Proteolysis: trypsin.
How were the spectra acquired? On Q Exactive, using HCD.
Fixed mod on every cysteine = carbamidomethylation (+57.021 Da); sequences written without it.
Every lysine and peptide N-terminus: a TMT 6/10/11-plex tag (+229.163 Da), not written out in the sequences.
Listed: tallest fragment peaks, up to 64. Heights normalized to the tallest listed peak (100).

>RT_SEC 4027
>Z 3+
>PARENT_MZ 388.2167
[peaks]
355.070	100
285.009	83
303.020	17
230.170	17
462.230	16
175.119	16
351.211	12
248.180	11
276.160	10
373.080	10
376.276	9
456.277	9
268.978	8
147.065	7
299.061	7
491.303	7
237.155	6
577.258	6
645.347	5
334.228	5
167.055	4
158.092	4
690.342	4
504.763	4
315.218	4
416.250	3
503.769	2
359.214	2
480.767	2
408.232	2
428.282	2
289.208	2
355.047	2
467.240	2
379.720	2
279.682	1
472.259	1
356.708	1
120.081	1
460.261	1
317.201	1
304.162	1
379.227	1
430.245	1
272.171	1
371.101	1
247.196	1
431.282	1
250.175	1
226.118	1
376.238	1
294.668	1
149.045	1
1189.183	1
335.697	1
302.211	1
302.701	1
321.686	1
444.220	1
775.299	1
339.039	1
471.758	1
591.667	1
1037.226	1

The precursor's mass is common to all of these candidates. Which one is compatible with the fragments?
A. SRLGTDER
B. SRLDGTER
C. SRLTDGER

Selected: B, SRLDGTER.

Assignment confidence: 99%
Identified fragments: y1 175.119 | y2 304.162 | y4 462.230 | y5 577.258 | y6 690.342 | b1 317.201 | b2++ 237.155 | b4++ 351.211 | b5++ 379.720 | b6++ 430.245 | y1-NH3 158.092 | y4-H2O 444.220 | b2-NH3 456.277 | a1 289.208 | cleaved tag 230.170